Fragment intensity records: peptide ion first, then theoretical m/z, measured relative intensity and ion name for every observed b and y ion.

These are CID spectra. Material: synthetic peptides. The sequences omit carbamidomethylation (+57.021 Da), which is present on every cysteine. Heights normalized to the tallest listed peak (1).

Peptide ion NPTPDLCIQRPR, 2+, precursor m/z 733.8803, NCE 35
mass_to_charge=212.103 | abundance=0.05 | id=b2+; mass_to_charge=272.172 | abundance=0.10 | id=y2+; mass_to_charge=313.151 | abundance=0.07 | id=b3+; mass_to_charge=410.203 | abundance=0.01 | id=b4+; mass_to_charge=415.227 | abundance=0.02 | id=y6++
mass_to_charge=428.273 | abundance=0.03 | id=y3+; mass_to_charge=471.769 | abundance=1.00 | id=y7++; mass_to_charge=525.230 | abundance=0.18 | id=b5+; mass_to_charge=529.282 | abundance=0.03 | id=y8++; mass_to_charge=556.331 | abundance=0.05 | id=y4+
mass_to_charge=577.809 | abundance=0.35 | id=y9++; mass_to_charge=598.298 | abundance=0.02 | id=b10++; mass_to_charge=628.332 | abundance=0.31 | id=y10++; mass_to_charge=638.314 | abundance=0.02 | id=b6+; mass_to_charge=669.415 | abundance=0.18 | id=y5+
mass_to_charge=676.859 | abundance=0.32 | id=y11++; mass_to_charge=798.345 | abundance=0.01 | id=b7+; mass_to_charge=829.446 | abundance=0.05 | id=y6+; mass_to_charge=911.429 | abundance=0.02 | id=b8+; mass_to_charge=942.530 | abundance=0.51 | id=y7+
mass_to_charge=1039.488 | abundance=0.02 | id=b9+; mass_to_charge=1057.557 | abundance=0.02 | id=y8+; mass_to_charge=1154.610 | abundance=0.15 | id=y9+; mass_to_charge=1195.589 | abundance=0.08 | id=b10+; mass_to_charge=1255.658 | abundance=0.01 | id=y10+
mass_to_charge=1292.642 | abundance=0.05 | id=b11+; mass_to_charge=1352.710 | abundance=0.01 | id=y11+

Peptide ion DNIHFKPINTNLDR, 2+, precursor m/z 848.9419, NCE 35
mass_to_charge=290.146 | abundance=0.01 | id=y2+; mass_to_charge=343.161 | abundance=0.01 | id=b3+; mass_to_charge=403.230 | abundance=0.01 | id=y3+; mass_to_charge=423.227 | abundance=0.01 | id=y7++; mass_to_charge=471.754 | abundance=0.01 | id=y8++
mass_to_charge=480.220 | abundance=0.22 | id=b4+; mass_to_charge=483.264 | abundance=0.01 | id=b8++; mass_to_charge=517.273 | abundance=0.01 | id=y4+; mass_to_charge=535.801 | abundance=0.01 | id=y9++; mass_to_charge=540.285 | abundance=0.01 | id=b9++
mass_to_charge=609.336 | abundance=0.03 | id=y10++; mass_to_charge=618.321 | abundance=0.03 | id=y5+; mass_to_charge=627.289 | abundance=0.34 | id=b5+; mass_to_charge=647.831 | abundance=0.01 | id=b11++; mass_to_charge=677.865 | abundance=0.17 | id=y11++
mass_to_charge=704.373 | abundance=0.01 | id=b12++; mass_to_charge=732.363 | abundance=0.05 | id=y6+; mass_to_charge=734.407 | abundance=0.09 | id=y12++; mass_to_charge=755.383 | abundance=0.16 | id=b6+; mass_to_charge=791.428 | abundance=0.47 | id=y13++
mass_to_charge=845.448 | abundance=0.01 | id=y7+; mass_to_charge=852.436 | abundance=0.01 | id=b7+; mass_to_charge=942.500 | abundance=1.00 | id=y8+; mass_to_charge=965.520 | abundance=0.03 | id=b8+; mass_to_charge=1070.595 | abundance=0.47 | id=y9+
mass_to_charge=1079.563 | abundance=0.02 | id=b9+; mass_to_charge=1180.611 | abundance=0.02 | id=b10+; mass_to_charge=1217.664 | abundance=0.33 | id=y10+; mass_to_charge=1294.654 | abundance=0.01 | id=b11+; mass_to_charge=1354.723 | abundance=0.04 | id=y11+
mass_to_charge=1407.738 | abundance=0.01 | id=b12+; mass_to_charge=1467.807 | abundance=0.01 | id=y12+; mass_to_charge=1522.765 | abundance=0.10 | id=b13+

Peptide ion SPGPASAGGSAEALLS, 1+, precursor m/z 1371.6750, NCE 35
mass_to_charge=410.203 | abundance=0.02 | id=b5+; mass_to_charge=497.235 | abundance=0.01 | id=b6+; mass_to_charge=532.298 | abundance=0.03 | id=y5+; mass_to_charge=568.273 | abundance=0.04 | id=b7+; mass_to_charge=603.335 | abundance=0.01 | id=y6+
mass_to_charge=625.294 | abundance=0.01 | id=b8+; mass_to_charge=682.315 | abundance=0.04 | id=b9+; mass_to_charge=690.367 | abundance=0.01 | id=y7+; mass_to_charge=747.388 | abundance=0.01 | id=y8+; mass_to_charge=769.348 | abundance=0.04 | id=b10+
mass_to_charge=804.410 | abundance=0.06 | id=y9+; mass_to_charge=840.385 | abundance=0.06 | id=b11+; mass_to_charge=875.447 | abundance=0.02 | id=y10+; mass_to_charge=962.479 | abundance=0.03 | id=y11+; mass_to_charge=969.427 | abundance=0.33 | id=b12+
mass_to_charge=1033.516 | abundance=0.01 | id=y12+; mass_to_charge=1040.464 | abundance=0.21 | id=b13+; mass_to_charge=1130.569 | abundance=0.11 | id=y13+; mass_to_charge=1153.548 | abundance=0.56 | id=b14+; mass_to_charge=1187.590 | abundance=0.71 | id=y14+
mass_to_charge=1266.632 | abundance=1.00 | id=b15+; mass_to_charge=1284.643 | abundance=0.10 | id=y15+

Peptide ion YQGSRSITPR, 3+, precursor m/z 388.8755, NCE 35
mass_to_charge=175.119 | abundance=0.01 | id=y1+; mass_to_charge=187.113 | abundance=0.01 | id=y3++; mass_to_charge=272.172 | abundance=0.01 | id=y2+; mass_to_charge=287.171 | abundance=0.01 | id=y5++; mass_to_charge=292.129 | abundance=0.12 | id=b2+
mass_to_charge=296.646 | abundance=0.01 | id=b5++; mass_to_charge=340.162 | abundance=0.01 | id=b6++; mass_to_charge=349.151 | abundance=0.01 | id=b3+; mass_to_charge=365.222 | abundance=0.01 | id=y6++; mass_to_charge=373.219 | abundance=0.02 | id=y3+
mass_to_charge=396.704 | abundance=0.01 | id=b7++; mass_to_charge=408.738 | abundance=0.01 | id=y7++; mass_to_charge=437.249 | abundance=1.00 | id=y8++; mass_to_charge=447.227 | abundance=0.01 | id=b8++; mass_to_charge=486.303 | abundance=0.01 | id=y4+
mass_to_charge=495.754 | abundance=0.01 | id=b9++; mass_to_charge=501.278 | abundance=0.10 | id=y9++; mass_to_charge=573.336 | abundance=0.01 | id=y5+; mass_to_charge=592.284 | abundance=0.01 | id=b5+; mass_to_charge=679.316 | abundance=0.01 | id=b6+
mass_to_charge=729.437 | abundance=0.01 | id=y6+; mass_to_charge=792.400 | abundance=0.01 | id=b7+; mass_to_charge=816.469 | abundance=0.01 | id=y7+; mass_to_charge=893.448 | abundance=0.01 | id=b8+

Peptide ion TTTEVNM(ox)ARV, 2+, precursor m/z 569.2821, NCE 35
mass_to_charge=203.103 | abundance=0.12 | id=b2+; mass_to_charge=274.187 | abundance=0.15 | id=y2+; mass_to_charge=304.150 | abundance=0.02 | id=b3+; mass_to_charge=345.224 | abundance=0.22 | id=y3+; mass_to_charge=353.189 | abundance=0.03 | id=y6++
mass_to_charge=417.711 | abundance=0.01 | id=y7++; mass_to_charge=433.193 | abundance=0.14 | id=b4+; mass_to_charge=468.234 | abundance=1.00 | id=y8++; mass_to_charge=492.260 | abundance=0.31 | id=y4+; mass_to_charge=510.743 | abundance=0.96 | id=b9++
mass_to_charge=518.758 | abundance=0.09 | id=y9++; mass_to_charge=532.261 | abundance=0.18 | id=b5+; mass_to_charge=606.303 | abundance=0.85 | id=y5+; mass_to_charge=646.304 | abundance=0.03 | id=b6+; mass_to_charge=705.371 | abundance=0.59 | id=y6+
mass_to_charge=793.340 | abundance=0.07 | id=b7+; mass_to_charge=834.414 | abundance=0.27 | id=y7+; mass_to_charge=864.377 | abundance=0.06 | id=b8+; mass_to_charge=935.461 | abundance=0.52 | id=y8+; mass_to_charge=1020.478 | abundance=0.01 | id=b9+
mass_to_charge=1036.509 | abundance=0.01 | id=y9+

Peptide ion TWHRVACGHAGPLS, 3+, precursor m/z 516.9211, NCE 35
mass_to_charge=213.100 | abundance=0.01 | id=b3++; mass_to_charge=219.134 | abundance=0.01 | id=y2+; mass_to_charge=288.134 | abundance=0.13 | id=b2+; mass_to_charge=291.151 | abundance=0.01 | id=b4++; mass_to_charge=291.156 | abundance=0.01 | id=y6++
mass_to_charge=316.187 | abundance=0.03 | id=y3+; mass_to_charge=340.685 | abundance=0.03 | id=b5++; mass_to_charge=373.208 | abundance=0.01 | id=y4+; mass_to_charge=376.204 | abundance=0.04 | id=b6++; mass_to_charge=425.193 | abundance=0.03 | id=b3+
mass_to_charge=435.200 | abundance=0.11 | id=y9++; mass_to_charge=444.245 | abundance=0.13 | id=y5+; mass_to_charge=456.219 | abundance=0.03 | id=b7++; mass_to_charge=484.730 | abundance=0.02 | id=b8++; mass_to_charge=484.735 | abundance=0.02 | id=y10++
mass_to_charge=553.259 | abundance=0.09 | id=b9++; mass_to_charge=562.785 | abundance=0.08 | id=y11++; mass_to_charge=581.294 | abundance=0.02 | id=b4+; mass_to_charge=581.304 | abundance=0.02 | id=y6+; mass_to_charge=588.778 | abundance=0.07 | id=b10++
mass_to_charge=617.288 | abundance=0.51 | id=b11++; mass_to_charge=631.315 | abundance=1.00 | id=y12++; mass_to_charge=638.326 | abundance=0.02 | id=y7+; mass_to_charge=665.815 | abundance=0.07 | id=b12++; mass_to_charge=680.363 | abundance=0.12 | id=b5+
mass_to_charge=722.357 | abundance=0.79 | id=b13++; mass_to_charge=724.354 | abundance=0.04 | id=y13++; mass_to_charge=751.400 | abundance=0.01 | id=b6+; mass_to_charge=798.356 | abundance=0.02 | id=y8+; mass_to_charge=869.393 | abundance=0.01 | id=y9+
mass_to_charge=911.430 | abundance=0.01 | id=b7+; mass_to_charge=968.452 | abundance=0.01 | id=b8+; mass_to_charge=968.462 | abundance=0.01 | id=y10+; mass_to_charge=1105.511 | abundance=0.01 | id=b9+; mass_to_charge=1124.563 | abundance=0.01 | id=y11+
mass_to_charge=1233.569 | abundance=0.01 | id=b11+

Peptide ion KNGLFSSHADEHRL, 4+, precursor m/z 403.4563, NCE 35
mass_to_charge=122.076 | abundance=0.01 | id=b2++; mass_to_charge=132.102 | abundance=0.02 | id=y1+; mass_to_charge=185.440 | abundance=0.01 | id=y4+++; mass_to_charge=207.129 | abundance=0.01 | id=b4++; mass_to_charge=213.135 | abundance=0.05 | id=y3++
mass_to_charge=243.145 | abundance=0.02 | id=b2+; mass_to_charge=247.461 | abundance=0.01 | id=y6+++; mass_to_charge=277.656 | abundance=0.31 | id=y4++; mass_to_charge=288.203 | abundance=0.09 | id=y2+; mass_to_charge=291.152 | abundance=0.01 | id=b8+++
mass_to_charge=293.147 | abundance=0.09 | id=y7+++; mass_to_charge=300.167 | abundance=0.06 | id=b3+; mass_to_charge=314.831 | abundance=0.01 | id=b9+++; mass_to_charge=322.158 | abundance=0.07 | id=y8+++; mass_to_charge=324.179 | abundance=0.03 | id=b6++
mass_to_charge=335.169 | abundance=0.01 | id=y5++; mass_to_charge=351.169 | abundance=0.16 | id=y9+++; mass_to_charge=353.174 | abundance=0.01 | id=b10+++; mass_to_charge=370.688 | abundance=0.09 | id=y6++; mass_to_charge=396.188 | abundance=0.10 | id=b11+++
mass_to_charge=400.191 | abundance=0.01 | id=y10+++; mass_to_charge=413.251 | abundance=0.14 | id=b4+; mass_to_charge=425.262 | abundance=0.06 | id=y3+; mass_to_charge=436.225 | abundance=0.03 | id=b8++; mass_to_charge=437.886 | abundance=0.01 | id=y11+++
mass_to_charge=439.217 | abundance=0.31 | id=y7++; mass_to_charge=441.874 | abundance=0.02 | id=b12+++; mass_to_charge=456.893 | abundance=0.03 | id=y12+++; mass_to_charge=471.743 | abundance=0.02 | id=b9++; mass_to_charge=482.733 | abundance=0.22 | id=y8++
mass_to_charge=493.908 | abundance=0.05 | id=b13+++; mass_to_charge=494.908 | abundance=0.08 | id=y13+++; mass_to_charge=526.249 | abundance=0.63 | id=y9++; mass_to_charge=529.257 | abundance=1.00 | id=b10++; mass_to_charge=554.305 | abundance=0.02 | id=y4+
mass_to_charge=560.319 | abundance=0.07 | id=b5+; mass_to_charge=593.778 | abundance=0.02 | id=b11++; mass_to_charge=599.784 | abundance=0.42 | id=y10++; mass_to_charge=647.351 | abundance=0.03 | id=b6+; mass_to_charge=656.326 | abundance=0.03 | id=y11++
mass_to_charge=662.307 | abundance=0.01 | id=b12++; mass_to_charge=669.331 | abundance=0.03 | id=y5+; mass_to_charge=684.836 | abundance=0.05 | id=y12++; mass_to_charge=734.383 | abundance=0.01 | id=b7+; mass_to_charge=740.358 | abundance=0.04 | id=b13++
mass_to_charge=740.369 | abundance=0.04 | id=y6+; mass_to_charge=871.442 | abundance=0.01 | id=b8+; mass_to_charge=877.427 | abundance=0.01 | id=y7+; mass_to_charge=942.479 | abundance=0.01 | id=b9+; mass_to_charge=964.460 | abundance=0.01 | id=y8+
mass_to_charge=1051.492 | abundance=0.01 | id=y9+

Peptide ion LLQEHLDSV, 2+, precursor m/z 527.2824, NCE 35
mass_to_charge=205.118 | abundance=0.29 | id=y2+; mass_to_charge=227.175 | abundance=0.36 | id=b2+; mass_to_charge=311.171 | abundance=0.01 | id=b5++; mass_to_charge=320.145 | abundance=0.04 | id=y3+; mass_to_charge=350.169 | abundance=0.01 | id=y6++
mass_to_charge=355.234 | abundance=0.09 | id=b3+; mass_to_charge=367.713 | abundance=0.01 | id=b6++; mass_to_charge=414.198 | abundance=0.17 | id=y7++; mass_to_charge=425.227 | abundance=0.10 | id=b7++; mass_to_charge=433.229 | abundance=0.03 | id=y4+
mass_to_charge=468.743 | abundance=0.52 | id=b8++; mass_to_charge=470.740 | abundance=0.11 | id=y8++; mass_to_charge=484.277 | abundance=0.05 | id=b4+; mass_to_charge=570.288 | abundance=0.11 | id=y5+; mass_to_charge=621.336 | abundance=0.11 | id=b5+
mass_to_charge=699.331 | abundance=0.24 | id=y6+; mass_to_charge=734.420 | abundance=0.19 | id=b6+; mass_to_charge=827.389 | abundance=1.00 | id=y7+; mass_to_charge=849.446 | abundance=0.69 | id=b7+; mass_to_charge=936.479 | abundance=0.28 | id=b8+
mass_to_charge=940.473 | abundance=0.07 | id=y8+

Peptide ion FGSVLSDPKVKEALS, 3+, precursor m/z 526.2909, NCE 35
mass_to_charge=205.097 | abundance=0.03 | id=b2+; mass_to_charge=219.134 | abundance=0.01 | id=y2+; mass_to_charge=274.158 | abundance=0.01 | id=y5++; mass_to_charge=290.171 | abundance=0.01 | id=y3+; mass_to_charge=292.129 | abundance=0.02 | id=b3+
mass_to_charge=387.740 | abundance=0.01 | id=y7++; mass_to_charge=391.198 | abundance=0.01 | id=b4+; mass_to_charge=419.214 | abundance=0.01 | id=y4+; mass_to_charge=436.266 | abundance=1.00 | id=y8++; mass_to_charge=466.248 | abundance=0.01 | id=b9++
mass_to_charge=493.779 | abundance=0.01 | id=y9++; mass_to_charge=504.282 | abundance=0.01 | id=b5+; mass_to_charge=515.782 | abundance=0.01 | id=b10++; mass_to_charge=537.295 | abundance=0.05 | id=y10++; mass_to_charge=547.309 | abundance=0.01 | id=y5+
mass_to_charge=579.830 | abundance=0.01 | id=b11++; mass_to_charge=591.314 | abundance=0.01 | id=b6+; mass_to_charge=593.838 | abundance=0.22 | id=y11++; mass_to_charge=643.372 | abundance=0.07 | id=y12++; mass_to_charge=646.377 | abundance=0.02 | id=y6+
mass_to_charge=679.869 | abundance=0.01 | id=b13++; mass_to_charge=686.888 | abundance=0.40 | id=y13++; mass_to_charge=706.341 | abundance=0.16 | id=b7+; mass_to_charge=715.398 | abundance=0.23 | id=y14++; mass_to_charge=736.411 | abundance=0.02 | id=b14++
mass_to_charge=774.472 | abundance=0.01 | id=y7+; mass_to_charge=803.393 | abundance=0.01 | id=b8+; mass_to_charge=871.525 | abundance=0.01 | id=y8+; mass_to_charge=931.488 | abundance=0.01 | id=b9+; mass_to_charge=986.552 | abundance=0.01 | id=y9+
mass_to_charge=1030.557 | abundance=0.01 | id=b10+; mass_to_charge=1073.584 | abundance=0.01 | id=y10+

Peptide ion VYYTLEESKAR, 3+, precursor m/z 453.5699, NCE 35
mass_to_charge=175.119 | abundance=0.01 | id=y1+; mass_to_charge=231.145 | abundance=0.01 | id=y4++; mass_to_charge=246.156 | abundance=0.01 | id=y2+; mass_to_charge=263.139 | abundance=0.10 | id=b2+; mass_to_charge=295.666 | abundance=0.01 | id=y5++
mass_to_charge=360.188 | abundance=0.01 | id=y6++; mass_to_charge=374.251 | abundance=0.01 | id=y3+; mass_to_charge=416.730 | abundance=0.02 | id=y7++; mass_to_charge=426.202 | abundance=0.01 | id=b3+; mass_to_charge=461.283 | abundance=0.01 | id=y4+
mass_to_charge=467.254 | abundance=0.06 | id=y8++; mass_to_charge=527.250 | abundance=0.01 | id=b4+; mass_to_charge=548.785 | abundance=1.00 | id=y9++; mass_to_charge=557.277 | abundance=0.01 | id=b9++; mass_to_charge=590.326 | abundance=0.01 | id=y5+
mass_to_charge=630.317 | abundance=0.14 | id=y10++; mass_to_charge=640.334 | abundance=0.01 | id=b5+; mass_to_charge=719.368 | abundance=0.01 | id=y6+; mass_to_charge=769.377 | abundance=0.01 | id=b6+; mass_to_charge=832.452 | abundance=0.01 | id=y7+
mass_to_charge=898.419 | abundance=0.01 | id=b7+

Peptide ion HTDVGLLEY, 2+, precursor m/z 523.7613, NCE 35
mass_to_charge=182.081 | abundance=0.38 | id=y1+; mass_to_charge=227.108 | abundance=0.02 | id=b4++; mass_to_charge=239.114 | abundance=0.01 | id=b2+; mass_to_charge=311.124 | abundance=0.25 | id=y2+; mass_to_charge=312.161 | abundance=0.04 | id=b6++
mass_to_charge=354.141 | abundance=0.01 | id=b3+; mass_to_charge=368.703 | abundance=0.18 | id=b7++; mass_to_charge=424.208 | abundance=0.30 | id=y3+; mass_to_charge=433.224 | abundance=0.65 | id=b8++; mass_to_charge=453.209 | abundance=0.05 | id=b4+
mass_to_charge=510.231 | abundance=0.03 | id=b5+; mass_to_charge=537.292 | abundance=0.01 | id=y4+; mass_to_charge=594.313 | abundance=0.04 | id=y5+; mass_to_charge=623.315 | abundance=0.50 | id=b6+; mass_to_charge=693.382 | abundance=0.01 | id=y6+
mass_to_charge=736.399 | abundance=0.77 | id=b7+; mass_to_charge=808.409 | abundance=0.01 | id=y7+; mass_to_charge=865.441 | abundance=1.00 | id=b8+; mass_to_charge=909.456 | abundance=0.01 | id=y8+

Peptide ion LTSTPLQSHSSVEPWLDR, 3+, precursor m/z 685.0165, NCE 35
mass_to_charge=202.119 | abundance=0.01 | id=y3++; mass_to_charge=215.139 | abundance=0.04 | id=b2+; mass_to_charge=290.146 | abundance=0.01 | id=y2+; mass_to_charge=295.158 | abundance=0.01 | id=y4++; mass_to_charge=302.171 | abundance=0.01 | id=b3+
mass_to_charge=343.685 | abundance=0.03 | id=y5++; mass_to_charge=403.219 | abundance=0.05 | id=b4+; mass_to_charge=403.230 | abundance=0.05 | id=y3+; mass_to_charge=408.206 | abundance=0.01 | id=y6++; mass_to_charge=483.256 | abundance=0.03 | id=b9++
mass_to_charge=500.271 | abundance=0.02 | id=b5+; mass_to_charge=501.256 | abundance=0.19 | id=y8++; mass_to_charge=526.772 | abundance=0.02 | id=b10++; mass_to_charge=570.288 | abundance=0.02 | id=b11++; mass_to_charge=589.309 | abundance=0.02 | id=y4+
mass_to_charge=613.302 | abundance=0.03 | id=y10++; mass_to_charge=613.356 | abundance=0.03 | id=b6+; mass_to_charge=619.822 | abundance=0.02 | id=b12++; mass_to_charge=656.818 | abundance=0.10 | id=y11++; mass_to_charge=686.362 | abundance=0.01 | id=y5+
mass_to_charge=720.847 | abundance=0.01 | id=y12++; mass_to_charge=741.414 | abundance=0.01 | id=b7+; mass_to_charge=815.405 | abundance=0.04 | id=y6+; mass_to_charge=825.910 | abundance=0.58 | id=b15++; mass_to_charge=825.915 | abundance=0.58 | id=y14++
mass_to_charge=828.446 | abundance=0.01 | id=b8+; mass_to_charge=876.439 | abundance=0.10 | id=y15++; mass_to_charge=882.452 | abundance=0.01 | id=b16++; mass_to_charge=914.473 | abundance=0.03 | id=y7+; mass_to_charge=919.955 | abundance=1.00 | id=y16++
mass_to_charge=965.505 | abundance=0.02 | id=b9+; mass_to_charge=970.479 | abundance=0.12 | id=y17++; mass_to_charge=1001.505 | abundance=0.01 | id=y8+; mass_to_charge=1052.537 | abundance=0.03 | id=b10+; mass_to_charge=1088.537 | abundance=0.01 | id=y9+
mass_to_charge=1139.569 | abundance=0.01 | id=b11+; mass_to_charge=1312.628 | abundance=0.01 | id=y11+; mass_to_charge=1367.680 | abundance=0.01 | id=b13+

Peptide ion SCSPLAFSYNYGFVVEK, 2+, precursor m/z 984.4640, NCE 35
mass_to_charge=276.155 | abundance=0.01 | id=y2+; mass_to_charge=335.102 | abundance=0.02 | id=b3+; mass_to_charge=375.224 | abundance=0.08 | id=y3+; mass_to_charge=432.155 | abundance=0.01 | id=b4+; mass_to_charge=474.292 | abundance=0.07 | id=y4+
mass_to_charge=478.248 | abundance=0.01 | id=y8++; mass_to_charge=545.239 | abundance=0.05 | id=b5+; mass_to_charge=603.295 | abundance=0.02 | id=y10++; mass_to_charge=616.276 | abundance=0.11 | id=b6+; mass_to_charge=621.361 | abundance=0.05 | id=y5+
mass_to_charge=678.382 | abundance=0.15 | id=y6+; mass_to_charge=712.348 | abundance=0.01 | id=y12++; mass_to_charge=763.344 | abundance=0.17 | id=b7+; mass_to_charge=768.890 | abundance=0.01 | id=y13++; mass_to_charge=817.417 | abundance=0.75 | id=y14++
mass_to_charge=841.445 | abundance=0.14 | id=y7+; mass_to_charge=850.376 | abundance=0.07 | id=b8+; mass_to_charge=860.933 | abundance=0.34 | id=y15++; mass_to_charge=940.948 | abundance=0.02 | id=y16++; mass_to_charge=955.488 | abundance=0.23 | id=y8+
mass_to_charge=1013.440 | abundance=0.03 | id=b9+; mass_to_charge=1118.552 | abundance=0.28 | id=y9+; mass_to_charge=1127.483 | abundance=0.04 | id=b10+; mass_to_charge=1205.584 | abundance=1.00 | id=y10+; mass_to_charge=1290.546 | abundance=0.07 | id=b11+
mass_to_charge=1347.567 | abundance=0.02 | id=b12+; mass_to_charge=1352.652 | abundance=0.81 | id=y11+; mass_to_charge=1423.689 | abundance=0.31 | id=y12+; mass_to_charge=1494.636 | abundance=0.05 | id=b13+; mass_to_charge=1536.773 | abundance=0.02 | id=y13+
mass_to_charge=1593.704 | abundance=0.06 | id=b14+; mass_to_charge=1633.826 | abundance=0.16 | id=y14+; mass_to_charge=1692.773 | abundance=0.05 | id=b15+; mass_to_charge=1720.858 | abundance=0.05 | id=y15+; mass_to_charge=1821.815 | abundance=0.02 | id=b16+

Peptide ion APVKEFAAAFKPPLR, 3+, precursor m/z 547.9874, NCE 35
mass_to_charge=169.097 | abundance=0.02 | id=b2+; mass_to_charge=175.119 | abundance=0.03 | id=y1+; mass_to_charge=193.132 | abundance=0.01 | id=y3++; mass_to_charge=241.658 | abundance=0.05 | id=y4++; mass_to_charge=263.155 | abundance=0.01 | id=b5++
mass_to_charge=268.166 | abundance=0.04 | id=b3+; mass_to_charge=288.203 | abundance=0.01 | id=y2+; mass_to_charge=305.705 | abundance=0.03 | id=y5++; mass_to_charge=336.689 | abundance=0.01 | id=b6++; mass_to_charge=372.208 | abundance=0.01 | id=b7++
mass_to_charge=379.240 | abundance=0.03 | id=y6++; mass_to_charge=385.256 | abundance=0.04 | id=y3+; mass_to_charge=396.261 | abundance=0.02 | id=b4+; mass_to_charge=407.727 | abundance=0.03 | id=b8++; mass_to_charge=414.758 | abundance=0.04 | id=y7++
mass_to_charge=443.245 | abundance=0.03 | id=b9++; mass_to_charge=450.277 | abundance=0.04 | id=y8++; mass_to_charge=482.309 | abundance=1.00 | id=y4+; mass_to_charge=485.795 | abundance=0.04 | id=y9++; mass_to_charge=559.329 | abundance=0.09 | id=y10++
mass_to_charge=580.827 | abundance=0.02 | id=b11++; mass_to_charge=610.404 | abundance=0.11 | id=y5+; mass_to_charge=623.851 | abundance=0.44 | id=y11++; mass_to_charge=629.353 | abundance=0.03 | id=b12++; mass_to_charge=672.372 | abundance=0.02 | id=b6+
mass_to_charge=687.898 | abundance=0.32 | id=y12++; mass_to_charge=734.422 | abundance=0.10 | id=b14++; mass_to_charge=737.432 | abundance=0.40 | id=y13++; mass_to_charge=743.409 | abundance=0.07 | id=b7+; mass_to_charge=757.472 | abundance=0.11 | id=y6+
mass_to_charge=785.959 | abundance=0.03 | id=y14++; mass_to_charge=814.446 | abundance=0.08 | id=b8+; mass_to_charge=828.509 | abundance=0.04 | id=y7+; mass_to_charge=885.483 | abundance=0.16 | id=b9+; mass_to_charge=899.546 | abundance=0.02 | id=y8+
mass_to_charge=970.583 | abundance=0.01 | id=y9+; mass_to_charge=1032.551 | abundance=0.24 | id=b10+; mass_to_charge=1117.652 | abundance=0.01 | id=y10+; mass_to_charge=1160.646 | abundance=0.02 | id=b11+; mass_to_charge=1246.694 | abundance=0.01 | id=y11+